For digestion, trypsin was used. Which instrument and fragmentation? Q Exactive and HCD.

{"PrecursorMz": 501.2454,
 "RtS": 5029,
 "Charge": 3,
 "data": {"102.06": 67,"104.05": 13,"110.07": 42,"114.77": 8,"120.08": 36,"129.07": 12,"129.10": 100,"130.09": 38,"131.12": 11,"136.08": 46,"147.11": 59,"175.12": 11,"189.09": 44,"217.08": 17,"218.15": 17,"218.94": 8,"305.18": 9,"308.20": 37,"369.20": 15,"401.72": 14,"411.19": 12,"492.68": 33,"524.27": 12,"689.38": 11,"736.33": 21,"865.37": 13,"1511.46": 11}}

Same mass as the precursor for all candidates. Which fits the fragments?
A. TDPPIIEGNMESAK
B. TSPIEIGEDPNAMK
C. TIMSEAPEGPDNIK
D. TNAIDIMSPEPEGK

The answer is TDPPIIEGNMESAK, option A. Count of matched b and y ions: 8 for A, 2 for B, 1 for C and 1 for D.

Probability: 0.99
Peak identities: 147.11 y1, 218.15 y2, 305.18 y3, 736.33 y7, 865.37 y8, 217.08 b2, 411.19 b4, 524.27 b5, 129.10 y1-H2O, 130.09 y1-NH3, 189.09 a2, 308.20 int PPI, 102.06 imm(E), 104.05 imm(M)